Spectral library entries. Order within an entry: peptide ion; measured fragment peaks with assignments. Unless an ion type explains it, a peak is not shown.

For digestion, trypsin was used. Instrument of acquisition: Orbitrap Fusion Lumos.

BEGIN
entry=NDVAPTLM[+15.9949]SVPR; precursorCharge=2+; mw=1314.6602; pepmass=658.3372
Peak m/z | Abund | Annotation
916.490 | 1.00 | y8
852.491 | 0.79 | y8-CH4SO
329.145 | 0.57 | b3
230.077 | 0.55 | b2
923.529 | 0.39 | y9-CH4SO
987.526 | 0.36 | y9
272.171 | 0.12 | y2
202.082 | 0.10 | a2
1022.595 | 0.07 | y10-CH4SO
605.304 | 0.07 | y5
1086.600 | 0.07 | y10
819.435 | 0.07 | y7
301.150 | 0.06 | a3
312.118 | 0.06 | b3-NH3
718.388 | 0.05 | y6
400.182 | 0.05 | b4
175.119 | 0.04 | y1
458.271 | 0.04 | y4
311.134 | 0.04 | b3-H2O
171.112 | 0.02 | int. VA
541.312 | 0.02 | y5-CH4SO
654.393 | 0.02 | y6-CH4SO
255.146 | 0.02 | y2-NH3
187.106 | 0.02 | int. SV
215.102 | 0.02 | int. DV
898.476 | 0.02 | y8-H2O
END
Probability correct: 0.99

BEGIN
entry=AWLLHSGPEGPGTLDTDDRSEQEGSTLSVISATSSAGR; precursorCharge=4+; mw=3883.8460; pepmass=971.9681
Peak m/z | Abund | Annotation
736.356 | 1.00 | y8
849.438 | 0.85 | y9
1035.539 | 0.41 | y11
2919.330 | 0.39 | b28-H2O
2719.213 | 0.34 | b26-H2O
649.327 | 0.32 | y7
578.290 | 0.31 | y6
948.504 | 0.21 | y10
477.240 | 0.14 | y5
718.345 | 0.12 | y8-H2O
991.500 | 0.10 | b9
390.208 | 0.10 | y4
765.402 | 0.09 | b7
1275.084 | 0.09 | b24^2+
621.353 | 0.09 | b5
1460.187 | 0.08 | b28-H2O^2+
371.208 | 0.08 | b3
1318.589 | 0.08 | b25^2+
175.119 | 0.08 | y1
258.122 | 0.07 | b2
652.328 | 0.06 | b13^2+
831.433 | 0.06 | y9-H2O
708.377 | 0.06 | b6
110.071 | 0.06 | imm H
303.178 | 0.06 | y3
END
Probability correct: 0.99

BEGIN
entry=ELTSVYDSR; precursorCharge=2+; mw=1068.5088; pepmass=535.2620
Peak m/z | Abund | Annotation
827.388 | 1.00 | y7
540.240 | 0.91 | y4
262.151 | 0.88 | y2
726.341 | 0.77 | y6
215.139 | 0.76 | a2
377.180 | 0.44 | y3
639.308 | 0.44 | y5
326.171 | 0.20 | b3-H2O
243.134 | 0.16 | b2
225.123 | 0.13 | b2-H2O
159.113 | 0.07 | int. SV-CO
161.092 | 0.07 | int. TS-CO
413.202 | 0.06 | b4-H2O
175.118 | 0.06 | y1
171.076 | 0.05 | int. TS-H2O
809.376 | 0.05 | y7-H2O
189.086 | 0.05 | int. TS
102.055 | 0.04 | a1
708.334 | 0.04 | y6-H2O
136.076 | 0.04 | imm Y
523.216 | 0.04 | y4-NH3
245.125 | 0.04 | y2-NH3
187.108 | 0.03 | int. SV
END
Probability correct: 0.99

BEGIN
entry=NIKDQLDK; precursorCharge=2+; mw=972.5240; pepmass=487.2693
Peak m/z | Abund | Annotation
746.403 | 1.00 | y6
200.139 | 0.74 | a2
618.308 | 0.38 | y5
973.530 | 0.37 | precursor
129.102 | 0.30 | y1-H2O
859.486 | 0.19 | y7
262.139 | 0.18 | y2
600.297 | 0.17 | y5-H2O
147.113 | 0.17 | y1
503.282 | 0.11 | y4
130.086 | 0.11 | y1-NH3
485.271 | 0.08 | y4-H2O
228.134 | 0.07 | b2
244.093 | 0.06 | int. DQ
728.393 | 0.06 | y6-H2O
375.224 | 0.06 | y3
244.129 | 0.05 | y2-H2O
471.257 | 0.05 | b4
729.376 | 0.05 | y6-NH3
599.313 | 0.04 | b5
827.419 | 0.04 | b7
372.186 | 0.03 | int. KDQ
582.286 | 0.03 | b5-NH3
END
Probability correct: 0.99

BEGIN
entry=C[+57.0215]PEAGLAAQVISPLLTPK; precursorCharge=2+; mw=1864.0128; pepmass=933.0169
Peak m/z | Abund | Annotation
387.133 | 1.00 | b3
668.434 | 0.54 | y6
244.165 | 0.53 | y2
1237.748 | 0.44 | y12
600.279 | 0.36 | a6
1166.712 | 0.36 | y11
143.118 | 0.30 | int. GL-CO
345.212 | 0.30 | y3
258.089 | 0.25 | b2
868.551 | 0.25 | y8
628.273 | 0.24 | b6
755.466 | 0.24 | y7
147.113 | 0.24 | y1
515.190 | 0.24 | b5
458.171 | 0.22 | b4
171.113 | 0.22 | int. GL
298.139 | 0.21 | int. PEA
967.620 | 0.20 | y9
227.103 | 0.19 | int. PE
699.311 | 0.18 | b7
1095.677 | 0.17 | y10
425.275 | 0.16 | int. PLLT
129.102 | 0.16 | y1-H2O
228.134 | 0.15 | int. QV
END
Probability correct: 0.99